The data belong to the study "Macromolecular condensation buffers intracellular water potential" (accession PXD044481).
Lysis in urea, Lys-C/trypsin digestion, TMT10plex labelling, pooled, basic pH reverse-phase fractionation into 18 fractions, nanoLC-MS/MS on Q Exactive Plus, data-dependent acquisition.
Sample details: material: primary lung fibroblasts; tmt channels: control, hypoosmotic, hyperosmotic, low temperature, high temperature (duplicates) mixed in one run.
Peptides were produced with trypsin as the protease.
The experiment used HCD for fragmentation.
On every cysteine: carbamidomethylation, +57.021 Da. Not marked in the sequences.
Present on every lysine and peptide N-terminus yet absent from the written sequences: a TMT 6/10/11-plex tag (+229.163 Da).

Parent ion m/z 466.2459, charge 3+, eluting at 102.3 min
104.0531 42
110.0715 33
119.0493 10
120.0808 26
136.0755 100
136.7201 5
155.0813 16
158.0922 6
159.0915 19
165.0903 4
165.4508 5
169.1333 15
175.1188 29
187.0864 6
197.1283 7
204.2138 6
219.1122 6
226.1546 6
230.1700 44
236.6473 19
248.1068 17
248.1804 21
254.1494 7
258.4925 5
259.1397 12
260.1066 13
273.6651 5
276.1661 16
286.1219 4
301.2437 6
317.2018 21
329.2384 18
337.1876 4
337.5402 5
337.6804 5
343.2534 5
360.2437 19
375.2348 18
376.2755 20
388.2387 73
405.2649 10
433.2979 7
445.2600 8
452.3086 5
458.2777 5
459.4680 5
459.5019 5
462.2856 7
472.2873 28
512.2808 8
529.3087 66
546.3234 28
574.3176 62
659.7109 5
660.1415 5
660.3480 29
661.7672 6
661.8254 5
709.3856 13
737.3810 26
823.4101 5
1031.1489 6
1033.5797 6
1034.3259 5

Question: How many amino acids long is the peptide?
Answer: Number of residues: 10.

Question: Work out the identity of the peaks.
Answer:
  175.1188 y1 +R
  276.1661 y2 +T
  375.2348 y3 +V
  472.2873 y4 +P
  236.6473 y4²⁺
  529.3087 y5 +G
  660.3480 y6 +M
  823.4101 y7 +Y
  317.2018 b1 +S
  388.2387 b2 +A
  574.3176 b3 +W
  737.3810 b4 +Y
  158.0922 y1-NH3
  259.1397 y2-NH3
  512.2808 y5-NH3
  360.2437 a2
  546.3234 a3
  709.3856 a4
  155.0813 int. GP
  169.1333 int. PV-CO
  197.1283 int. PV
  254.1494 int. GPV
  286.1219 int. MGP
  104.0531 immonium M
  136.0755 immonium Y
  159.0915 immonium W
  230.1700 intact tag

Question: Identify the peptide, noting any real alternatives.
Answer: SAWYMGPVTR
Conf.: high

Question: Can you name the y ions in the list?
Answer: y1, y2, y3, y4, y5, y6 and y7.

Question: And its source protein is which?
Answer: Crk-like protein (Crkl, P47941), residues 12 to 21.

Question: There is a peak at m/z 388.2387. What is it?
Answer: m/z 388.2387 = b2; the first 2 residues (SA), charge 1+.